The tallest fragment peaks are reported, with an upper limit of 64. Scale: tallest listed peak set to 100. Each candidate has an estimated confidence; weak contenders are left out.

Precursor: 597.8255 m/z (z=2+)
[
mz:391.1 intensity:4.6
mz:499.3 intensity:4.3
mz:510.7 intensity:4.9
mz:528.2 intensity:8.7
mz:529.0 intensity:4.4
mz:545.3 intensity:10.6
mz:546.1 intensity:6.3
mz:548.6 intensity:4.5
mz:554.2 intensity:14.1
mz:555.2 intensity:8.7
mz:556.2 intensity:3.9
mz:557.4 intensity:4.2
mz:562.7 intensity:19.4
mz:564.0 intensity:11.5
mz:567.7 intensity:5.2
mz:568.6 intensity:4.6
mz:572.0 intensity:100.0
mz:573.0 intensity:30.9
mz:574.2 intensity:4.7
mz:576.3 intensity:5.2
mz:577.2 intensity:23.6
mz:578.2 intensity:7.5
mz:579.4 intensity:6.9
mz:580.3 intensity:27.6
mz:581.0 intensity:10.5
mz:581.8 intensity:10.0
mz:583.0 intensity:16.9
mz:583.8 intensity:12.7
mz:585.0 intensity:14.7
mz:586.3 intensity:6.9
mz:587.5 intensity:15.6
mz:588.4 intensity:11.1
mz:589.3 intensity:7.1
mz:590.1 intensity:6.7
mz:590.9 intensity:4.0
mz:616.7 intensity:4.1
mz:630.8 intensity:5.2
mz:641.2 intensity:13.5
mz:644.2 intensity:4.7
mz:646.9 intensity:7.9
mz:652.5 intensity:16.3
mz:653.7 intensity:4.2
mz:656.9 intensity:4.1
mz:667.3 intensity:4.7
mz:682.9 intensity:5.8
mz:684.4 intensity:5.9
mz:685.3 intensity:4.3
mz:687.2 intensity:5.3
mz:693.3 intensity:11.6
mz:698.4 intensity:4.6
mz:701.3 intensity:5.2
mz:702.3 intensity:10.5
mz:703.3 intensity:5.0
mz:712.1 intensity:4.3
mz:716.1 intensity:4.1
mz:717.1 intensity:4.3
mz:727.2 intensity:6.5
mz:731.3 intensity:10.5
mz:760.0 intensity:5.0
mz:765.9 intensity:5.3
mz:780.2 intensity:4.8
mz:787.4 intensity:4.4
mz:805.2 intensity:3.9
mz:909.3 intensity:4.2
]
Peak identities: 391.1 (y3), 528.2 (b4), 554.2 (y4), 641.2 (b5), 667.3 (y5), 909.3 (y7)
Likeliest peptide: [Carbamidomethyl]-DLELLYPFK (prob. 35%)
Observed mass: 1193.636 Da

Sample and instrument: The sample: material: liver. The digest was prepared with trypsin. Fragmented using CID. Low-resolution MS/MS; allow 0.5 m/z on fragment masses.